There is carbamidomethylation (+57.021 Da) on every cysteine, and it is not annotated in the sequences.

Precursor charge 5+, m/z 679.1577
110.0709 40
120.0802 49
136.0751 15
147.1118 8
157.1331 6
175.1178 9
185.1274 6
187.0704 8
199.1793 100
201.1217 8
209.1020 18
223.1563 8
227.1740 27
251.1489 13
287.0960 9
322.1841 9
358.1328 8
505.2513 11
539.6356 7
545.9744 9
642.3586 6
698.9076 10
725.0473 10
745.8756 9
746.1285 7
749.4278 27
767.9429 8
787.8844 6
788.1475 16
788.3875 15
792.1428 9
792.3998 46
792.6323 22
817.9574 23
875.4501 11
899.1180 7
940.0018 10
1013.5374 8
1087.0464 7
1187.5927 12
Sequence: IIADGNIAHLSDFFNEHTLGRPIELIAMAGR [90%]
Formula: C151H239N43O44S; Monoisotopic mass: 3390.7507 Da; Share of listed intensity explained: 65%; Backbone bonds with an ion: 10 of 30; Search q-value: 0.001; Neutral mass: 3390.752 Da; Order not fixed by the main ion series: A3-I7, H9-L10, S11-E16, G20-I26, A27-G30
Peaks accounted for:
199.1793 a2
120.0802 imm F
110.0709 imm H
227.1740 b2
749.4278 y14(2+)
817.9574 y15(2+)
209.1020 int. AH
251.1489 int. HL
1187.5927 y21(2+)
875.4501 y23(3+)
505.2513 y5
698.9076 y13(2+)
287.0960 int. DGN
175.1178 y1
322.1841 int. IAH
187.0704 int. AD
358.1328 int. ADGN
201.1217 int. LS
899.1180 y24(3+)
642.3586 y12(2+)
185.1274 int. IA
157.1331 int. IA-CO

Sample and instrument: Digestion enzyme: trypsin. The peptide ions were fragmented by HCD; the mass spectrometer was Q Exactive.